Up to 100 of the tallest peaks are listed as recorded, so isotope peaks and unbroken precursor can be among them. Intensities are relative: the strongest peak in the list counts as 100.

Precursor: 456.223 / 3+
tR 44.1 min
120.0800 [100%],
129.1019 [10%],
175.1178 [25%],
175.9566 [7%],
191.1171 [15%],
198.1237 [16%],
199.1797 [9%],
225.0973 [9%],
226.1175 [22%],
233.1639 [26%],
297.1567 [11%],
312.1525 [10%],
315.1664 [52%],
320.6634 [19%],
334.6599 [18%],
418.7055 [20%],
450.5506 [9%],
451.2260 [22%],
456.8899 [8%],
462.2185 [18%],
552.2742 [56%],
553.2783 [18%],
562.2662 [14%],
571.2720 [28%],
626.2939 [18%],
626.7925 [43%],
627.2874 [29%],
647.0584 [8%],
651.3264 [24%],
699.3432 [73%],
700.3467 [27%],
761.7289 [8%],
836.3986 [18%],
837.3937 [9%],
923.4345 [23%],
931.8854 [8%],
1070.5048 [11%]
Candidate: PQAFSHFTFER [99%]
PTMs: none; Elemental formula: C64H87N17O17; Explained intensity: 71%; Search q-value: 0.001; Observed mass: 1365.647 Da; Cleavage: one end was not made by the enzyme; Stretches of unproven order: P1-Q2, F9-E10
Interpreted peaks:
* 120.0800 = imm(F)
* 175.1178 = y1
* 198.1237 = a2
* 225.0973 = internal-SH
* 226.1175 = b2
* 297.1567 = b3
* 334.6599 = b6^2
* 418.7055 = y6^2
* 450.5506 = prec-17^3
* 451.2260 = y3
* 462.2185 = y7^2
* 552.2742 = y4
* 553.2783 = y4 iso1
* 562.2662 = y9-18^2
* 571.2720 = y9^2
* 626.2939 = y10-18^2
* 626.7925 = y10-17^2
* 699.3432 = y5
* 700.3467 = y5 iso1
* 836.3986 = y6
* 923.4345 = y7
* 1070.5048 = y8

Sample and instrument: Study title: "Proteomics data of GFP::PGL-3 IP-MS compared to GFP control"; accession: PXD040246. Sample species: Caenorhabditis elegans. Recorded for this sample: material: embryos; treatment: heat stress (26 °C); extract: GFP-Trap immunoprecipitation. Digestion enzyme: trypsin. Recorded with HCD fragmentation (instrument: Orbitrap Exploris 480).